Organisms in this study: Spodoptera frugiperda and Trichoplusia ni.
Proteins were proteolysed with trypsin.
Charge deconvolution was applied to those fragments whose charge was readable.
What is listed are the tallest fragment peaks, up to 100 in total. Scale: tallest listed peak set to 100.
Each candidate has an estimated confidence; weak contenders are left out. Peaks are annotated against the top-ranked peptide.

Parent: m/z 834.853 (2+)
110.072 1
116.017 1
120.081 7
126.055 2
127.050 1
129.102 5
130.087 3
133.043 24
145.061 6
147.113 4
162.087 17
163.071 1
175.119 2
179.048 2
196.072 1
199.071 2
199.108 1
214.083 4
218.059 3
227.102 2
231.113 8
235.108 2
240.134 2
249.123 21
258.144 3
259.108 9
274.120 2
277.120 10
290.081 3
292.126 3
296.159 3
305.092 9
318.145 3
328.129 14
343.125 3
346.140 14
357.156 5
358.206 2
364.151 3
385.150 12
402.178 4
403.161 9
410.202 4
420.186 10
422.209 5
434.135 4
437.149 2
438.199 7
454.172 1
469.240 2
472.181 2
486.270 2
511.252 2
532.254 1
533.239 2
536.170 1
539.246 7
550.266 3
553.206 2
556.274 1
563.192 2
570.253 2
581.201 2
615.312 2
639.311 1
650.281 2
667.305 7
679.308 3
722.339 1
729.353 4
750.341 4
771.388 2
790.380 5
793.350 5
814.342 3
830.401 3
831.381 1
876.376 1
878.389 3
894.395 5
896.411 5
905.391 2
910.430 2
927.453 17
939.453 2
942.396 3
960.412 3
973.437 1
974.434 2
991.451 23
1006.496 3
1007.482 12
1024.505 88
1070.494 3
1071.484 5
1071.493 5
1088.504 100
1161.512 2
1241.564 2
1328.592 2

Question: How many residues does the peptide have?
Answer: Its length is 14 residues.

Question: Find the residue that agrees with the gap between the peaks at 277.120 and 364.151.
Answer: Observed difference: 87.031. Matching residue: serine (S). Residue mass: 87.032.

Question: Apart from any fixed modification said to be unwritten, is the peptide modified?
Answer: Yes. The peptide carries the following: carbamidomethylation on C5 and oxidation on M12.

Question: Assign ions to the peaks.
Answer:
120.081	imm(F)
129.102	y1-H2O
130.087	y1-NH3
133.043	imm(C(cam))
147.113	y1
249.123	a2
258.144	y2-NH3
259.108	b2-H2O
277.120	b2
296.159	internal PPT
305.092	internal SGC[Carbamidomethyl]
346.140	b3-H2O
358.206	y3-CH4SO
364.151	b3
403.161	b4-H2O
410.202	internal PPTN
422.209	y3
486.270	y4-CH4SO
532.254	y4-H2O
533.239	y4-NH3
539.246	internal PPTNE
550.266	y4
553.206	a5
563.192	b5-H2O
570.253	internal PTNEQ
581.201	b5
615.312	y5-CH4SO
667.305	internal PPTNEQ
679.308	y5
729.353	y6-CH4SO
793.350	y6
830.401	y7-CH4SO
894.395	y7
927.453	y8-CH4SO
973.437	y8-H2O
991.451	y8
1024.505	y9-CH4SO
1070.494	y9-H2O
1071.484	y9-NH3
1088.504	y9
1241.564	y11-CH4SO
1328.592	y12-CH4SO

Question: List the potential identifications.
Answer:
1. EFSGC[Carbamidomethyl]PPTNEQM[Oxidation]QK [confident, 99%]

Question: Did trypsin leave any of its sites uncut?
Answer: Missed cleavages: none.